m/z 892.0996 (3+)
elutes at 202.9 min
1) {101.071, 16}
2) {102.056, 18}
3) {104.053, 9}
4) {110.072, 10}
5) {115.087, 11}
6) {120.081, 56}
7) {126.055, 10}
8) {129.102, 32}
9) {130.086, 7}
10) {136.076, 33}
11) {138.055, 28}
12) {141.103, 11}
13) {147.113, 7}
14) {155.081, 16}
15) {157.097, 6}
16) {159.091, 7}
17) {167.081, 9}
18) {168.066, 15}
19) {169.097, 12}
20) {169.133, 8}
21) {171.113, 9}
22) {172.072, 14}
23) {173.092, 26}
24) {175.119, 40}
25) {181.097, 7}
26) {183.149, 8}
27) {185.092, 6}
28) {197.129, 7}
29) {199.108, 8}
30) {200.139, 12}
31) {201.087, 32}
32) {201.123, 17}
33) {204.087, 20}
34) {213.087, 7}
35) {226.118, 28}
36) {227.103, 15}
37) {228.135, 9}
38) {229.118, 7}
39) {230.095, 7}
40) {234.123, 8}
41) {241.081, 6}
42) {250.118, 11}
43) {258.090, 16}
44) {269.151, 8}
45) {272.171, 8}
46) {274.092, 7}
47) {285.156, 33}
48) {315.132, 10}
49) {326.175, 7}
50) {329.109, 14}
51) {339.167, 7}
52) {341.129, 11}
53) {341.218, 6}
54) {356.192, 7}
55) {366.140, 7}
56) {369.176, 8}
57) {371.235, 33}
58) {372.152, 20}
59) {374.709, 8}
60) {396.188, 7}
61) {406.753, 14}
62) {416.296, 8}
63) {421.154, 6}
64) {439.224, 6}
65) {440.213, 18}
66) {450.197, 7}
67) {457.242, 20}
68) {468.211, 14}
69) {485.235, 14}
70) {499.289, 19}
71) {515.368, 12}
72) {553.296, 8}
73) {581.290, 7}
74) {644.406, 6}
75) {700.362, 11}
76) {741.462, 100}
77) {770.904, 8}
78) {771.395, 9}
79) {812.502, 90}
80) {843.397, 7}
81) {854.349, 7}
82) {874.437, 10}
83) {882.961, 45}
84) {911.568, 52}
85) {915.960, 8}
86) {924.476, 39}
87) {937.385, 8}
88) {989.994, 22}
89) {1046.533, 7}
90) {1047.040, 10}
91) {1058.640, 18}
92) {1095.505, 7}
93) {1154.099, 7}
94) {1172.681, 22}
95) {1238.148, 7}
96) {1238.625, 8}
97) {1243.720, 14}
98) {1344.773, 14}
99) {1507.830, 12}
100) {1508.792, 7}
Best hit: AENGLLMT[Phospho]PC[Carbamidomethyl]YTANFVAPEVLKR
Estimated confidence: confident, 99%
PTMs: phosphorylation on T8 and carbamidomethylation on C10
Elemental formula: C115H185N30O37PS2
Precursor error: +2.8 ppm
Explained intensity: 64%
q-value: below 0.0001
Precursor neutral mass: 2673.277 Da
Annotation: 741.462 is y6 | 812.502 is y7 | 120.081 is imm(F) | 911.568 is y8 | 882.961 is y15^2 | 175.119 is y1 | 924.476 is y16-H3PO4^2 | 371.235 is y6^2 | 285.156 is internal-NGL | 136.076 is imm(Y) | 201.087 is b2 | 173.092 is a2 | 1172.681 is y10 | 989.994 is y17-H3PO4^2 | 457.242 is a5 | 372.152 is b4 | 102.056 is imm(E) | 1058.640 is y9 | 201.123 is internal-EV-CO | 258.090 is internal-PC[Carbamidomethyl] | 227.103 is internal-PE | 172.072 is internal-NG | 1243.720 is y11 | 406.753 is y7^2 | 1344.773 is y12 | 468.211 is b5-NH3 | 485.235 is b5 | 200.139 is y3-NH3^2 | 1507.830 is y13 | 169.097 is internal-AP | 515.368 is y4 | 141.103 is internal-AP-CO | 315.132 is b3 | 1047.040 is y18-H3PO4^2 isotope | 104.053 is imm(M) | 171.113 is internal-GL | 199.108 is internal-PE-CO | 416.296 is y3 | 230.095 is internal-PC[Carbamidomethyl]-CO | 229.118 is internal-EV | 581.290 is b6-NH3 | 450.197 is internal-YTAN | 1046.533 is y18-H3PO4^2 | 421.154 is internal-PC[Carbamidomethyl]Y | 644.406 is y5

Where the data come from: Sample species: Homo sapiens. Sample details: health: multiple myeloma; strain: MM.1S; extract: phosphopeptide enrichment (Fe3+-IMAC). The protein sample was treated with trypsin for digestion. Recorded with HCD fragmentation (instrument: Q Exactive Plus).